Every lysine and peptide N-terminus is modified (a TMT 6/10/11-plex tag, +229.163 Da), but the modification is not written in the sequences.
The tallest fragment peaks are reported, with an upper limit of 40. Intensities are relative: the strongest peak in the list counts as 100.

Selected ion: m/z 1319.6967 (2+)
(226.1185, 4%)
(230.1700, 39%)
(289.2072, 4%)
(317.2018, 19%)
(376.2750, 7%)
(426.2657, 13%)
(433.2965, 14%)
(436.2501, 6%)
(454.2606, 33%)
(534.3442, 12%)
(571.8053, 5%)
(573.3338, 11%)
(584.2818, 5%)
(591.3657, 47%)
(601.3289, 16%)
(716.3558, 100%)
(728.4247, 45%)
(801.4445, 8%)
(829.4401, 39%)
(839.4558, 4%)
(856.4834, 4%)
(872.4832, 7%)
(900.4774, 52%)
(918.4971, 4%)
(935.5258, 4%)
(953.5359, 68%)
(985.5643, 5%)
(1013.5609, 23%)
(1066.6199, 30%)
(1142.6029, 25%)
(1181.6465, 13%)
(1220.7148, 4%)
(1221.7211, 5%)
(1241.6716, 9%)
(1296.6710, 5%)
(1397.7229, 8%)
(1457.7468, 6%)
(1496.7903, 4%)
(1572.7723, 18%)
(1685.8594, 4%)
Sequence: SHFDLAIEVTDDLPQHGTGK, 99%
Modifications: only the fixed ones; Monoisotopic mass: 2637.3804 Da; Precursor mass error: -0.6 ppm; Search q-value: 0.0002; Protein match: GM14349p (anon-WO0153538.36, Q9VAC1); Protein's organism: Drosophila melanogaster; Neutral mass: 2637.379 Da
Fragment annotation: y1 = 376.28 | y2 = 433.30 | y3 = 534.34 | y4 = 591.37 | y5 = 728.42 | y6 = 856.48 | y7 = 953.54 | y8 = 1066.62 | y9 = 1181.65 | y10 = 1296.67 | y11 = 1397.72 | y12 = 1496.79 | b1 = 317.20 | b2 = 454.26 | b3 = 601.33 | b4 = 716.36 | b5 = 829.44 | b6 = 900.48 | b7 = 1013.56 | b8 = 1142.60 | b9 = 1241.67 | b11 = 1457.75 | b12 = 1572.77 | b13 = 1685.86 | y6-NH3 = 839.46 | y7-H2O = 935.53 | b2-H2O = 436.25 | a1 = 289.21 | a2 = 426.27 | a3 = 573.33 | a5 = 801.44 | a6 = 872.48 | a7 = 985.56 | internal PQ = 226.12 | tag ion = 230.17

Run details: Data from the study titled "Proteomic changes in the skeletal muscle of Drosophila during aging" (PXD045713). The sample material stems from Drosophila melanogaster. Recorded for this sample: run type: fraction series; strain: w1118; material: thorax (skeletal muscle), male; mixed conditions: age 1 week and 8 weeks; fraction: 12. Proteins were digested with trypsin. MS instrument: Orbitrap Fusion | fragmentation: HCD.